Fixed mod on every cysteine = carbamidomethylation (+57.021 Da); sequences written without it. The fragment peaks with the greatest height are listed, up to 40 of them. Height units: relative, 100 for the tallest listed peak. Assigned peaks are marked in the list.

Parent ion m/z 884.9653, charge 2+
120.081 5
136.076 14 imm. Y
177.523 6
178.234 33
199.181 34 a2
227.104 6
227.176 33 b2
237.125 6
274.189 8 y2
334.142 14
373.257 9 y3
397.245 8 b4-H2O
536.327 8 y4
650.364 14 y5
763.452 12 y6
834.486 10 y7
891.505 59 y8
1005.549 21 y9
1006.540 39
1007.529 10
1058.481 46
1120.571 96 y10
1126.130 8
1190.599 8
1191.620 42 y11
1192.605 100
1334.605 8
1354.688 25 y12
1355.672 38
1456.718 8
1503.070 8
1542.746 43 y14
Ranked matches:
* ILSTYADNGAINYVVR | 99%
Chemical formula: C79H125N21O25; Monoisotopic mass: 1767.9155 Da; Backbone bonds with an ion: 12 of 15; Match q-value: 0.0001; Neutral mass: 1767.916 Da; Residues the ladder does not order: S3-T4, V15-R16

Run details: Species in the dataset: Spodoptera frugiperda and Trichoplusia ni. Experimental condition: strain: High Five; material: cells; extract: tryptic peptides, high pH reversed-phase prefractionated; method: MaxQuant Andromeda peak list, HCD FTMS. Enzymatic digestion was performed using trypsin. Fragment m/z values are singly charged equivalents where a charge could be assigned, and as recorded otherwise.